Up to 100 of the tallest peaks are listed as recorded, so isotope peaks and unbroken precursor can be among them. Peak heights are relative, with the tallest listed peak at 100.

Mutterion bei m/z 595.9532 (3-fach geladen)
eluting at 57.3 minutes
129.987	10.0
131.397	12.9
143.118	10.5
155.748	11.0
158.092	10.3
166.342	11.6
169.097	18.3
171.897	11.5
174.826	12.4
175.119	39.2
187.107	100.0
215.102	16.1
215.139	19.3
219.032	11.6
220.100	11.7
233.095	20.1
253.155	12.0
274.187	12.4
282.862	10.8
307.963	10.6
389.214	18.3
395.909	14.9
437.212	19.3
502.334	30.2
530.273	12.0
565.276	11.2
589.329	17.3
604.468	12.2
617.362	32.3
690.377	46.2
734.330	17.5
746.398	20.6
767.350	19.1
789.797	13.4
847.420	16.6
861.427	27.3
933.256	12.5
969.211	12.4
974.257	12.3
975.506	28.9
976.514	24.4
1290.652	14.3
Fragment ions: 175.119 is y1, 617.362 is y5, 502.334 is y4, 861.427 is y7, 746.398 is y6, 437.212 is b4, 767.350 is b8, 565.276 is y11-18^2+, 158.092 is y1-17
ID: LHDAMAGAGTDEDTLIR [highly likely]
Theoretical neutral mass: 1784.8363 Da
Error: +0.8 ppm
Share of listed intensity explained: 26%
Bond coverage: 7 of 16
Residues whose order the peaks leave open: L1-A4, M5-A8, G9-T10, T14-I16
Likely also present: DVDGLTSINAGK (2+), giving 215.102 is b2, 389.214 is y4, 589.329 is y6, 690.377 is y7, 975.506 is y10

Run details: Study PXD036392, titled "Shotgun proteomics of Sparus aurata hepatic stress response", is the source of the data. Organism: Sparus aurata. Sample conditions: material: liver; trial: overcrowding; time: 54 days. The enzyme used for digestion was trypsin. MS instrument: Q Exactive.